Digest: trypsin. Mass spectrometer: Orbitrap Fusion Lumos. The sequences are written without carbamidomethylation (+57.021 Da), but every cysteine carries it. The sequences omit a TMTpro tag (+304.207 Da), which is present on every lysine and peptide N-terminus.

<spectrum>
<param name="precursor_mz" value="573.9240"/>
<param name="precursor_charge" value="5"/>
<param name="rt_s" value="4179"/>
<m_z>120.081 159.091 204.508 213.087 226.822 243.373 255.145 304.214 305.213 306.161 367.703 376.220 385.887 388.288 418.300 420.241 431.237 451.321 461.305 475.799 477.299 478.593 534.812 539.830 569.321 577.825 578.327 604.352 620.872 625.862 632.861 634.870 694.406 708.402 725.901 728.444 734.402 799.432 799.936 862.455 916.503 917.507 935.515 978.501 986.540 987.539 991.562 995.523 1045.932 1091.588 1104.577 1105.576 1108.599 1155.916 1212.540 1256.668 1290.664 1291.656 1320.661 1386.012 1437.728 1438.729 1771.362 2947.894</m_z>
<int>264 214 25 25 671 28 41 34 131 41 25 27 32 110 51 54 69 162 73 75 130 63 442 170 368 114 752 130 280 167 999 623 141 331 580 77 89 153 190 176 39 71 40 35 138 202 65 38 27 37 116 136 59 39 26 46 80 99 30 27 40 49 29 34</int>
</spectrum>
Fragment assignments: y1 at 451.321, y2++ at 304.214, y5++ at 475.799, y6++ at 539.830, y7++ at 604.352, y8++ at 632.861, y9++ at 725.901, y10++ at 799.432, b3++ at 477.299, b4++ at 534.812, b5++ at 578.327, b6++ at 634.870, b7++ at 708.402, b5-H2O++ at 569.321, b6-H2O++ at 625.862, immonium F at 120.081, immonium W at 159.091, tag ion at 305.213, y10++ iso1 at 799.936
Leading candidate: TDKDSLFWGEQTIERK 0.95
Molecular formula: C110[13C]21H208N26[15N]6O38
Calculated monoisotopic mass: 2864.5854 Da
Precursor error: -0.6 ppm
Bonds covered: 11 of 15
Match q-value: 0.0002
Stretches of unproven order: T1-K3, T12-E14